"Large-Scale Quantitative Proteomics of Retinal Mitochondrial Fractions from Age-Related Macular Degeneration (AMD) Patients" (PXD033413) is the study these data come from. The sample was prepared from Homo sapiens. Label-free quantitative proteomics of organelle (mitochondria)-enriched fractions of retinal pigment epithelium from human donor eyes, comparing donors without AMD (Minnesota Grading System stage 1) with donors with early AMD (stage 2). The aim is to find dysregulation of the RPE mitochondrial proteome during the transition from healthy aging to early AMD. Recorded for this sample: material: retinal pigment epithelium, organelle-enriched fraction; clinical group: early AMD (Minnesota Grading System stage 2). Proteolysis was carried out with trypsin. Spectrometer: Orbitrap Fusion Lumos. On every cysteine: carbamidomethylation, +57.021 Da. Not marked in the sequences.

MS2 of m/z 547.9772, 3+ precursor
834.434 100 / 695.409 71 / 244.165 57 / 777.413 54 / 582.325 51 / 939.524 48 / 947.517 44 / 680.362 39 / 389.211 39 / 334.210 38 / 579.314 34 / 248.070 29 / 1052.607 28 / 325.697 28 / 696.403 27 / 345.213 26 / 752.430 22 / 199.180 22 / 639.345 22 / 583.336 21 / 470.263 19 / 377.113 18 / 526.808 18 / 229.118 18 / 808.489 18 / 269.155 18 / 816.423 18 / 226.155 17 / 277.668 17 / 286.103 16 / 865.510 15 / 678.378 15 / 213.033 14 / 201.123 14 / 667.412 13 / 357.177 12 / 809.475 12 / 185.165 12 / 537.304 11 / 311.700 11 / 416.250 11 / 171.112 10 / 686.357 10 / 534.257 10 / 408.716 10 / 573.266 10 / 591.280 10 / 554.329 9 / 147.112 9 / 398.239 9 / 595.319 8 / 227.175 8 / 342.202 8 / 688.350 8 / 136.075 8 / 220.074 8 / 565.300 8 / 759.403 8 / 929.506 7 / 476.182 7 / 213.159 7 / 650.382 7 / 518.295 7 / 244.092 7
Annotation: 136.08 is imm Y, 147.11 is y1, 171.11 is int LG, 199.18 is int LL-CO, 226.16 is b2, 227.18 is int LL, 244.09 is int DQ, 244.17 is y2, 345.21 is y3, 357.18 is int DQL, 389.21 is y7²⁺, 398.24 is y4-H2O, 408.72 is y8-H2O²⁺, 416.25 is y4, 470.26 is int DQLL, 534.26 is int PTYAT, 554.33 is a5, 565.30 is b5-NH3, 579.31 is y5, 582.33 is b5, 667.41 is a6, 678.38 is b6-NH3, 680.36 is y6, 695.41 is b6, 759.40 is y7-H2O, 777.41 is y7, 808.49 is b7, 816.42 is y8-H2O, 834.43 is y8, 865.51 is b8, 929.51 is y9-H2O, 947.52 is y9
Peptide: PKDQLLLGPTYATPK
Posterior probability: 99%
Molecular formula: C76H124N18O22
Precursor error: -2.4 ppm
Share of listed intensity explained: 59%
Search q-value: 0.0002
From protein: Trifunctional enzyme subunit beta, mitochondrial (HADHB, P55084)
Organism: Homo sapiens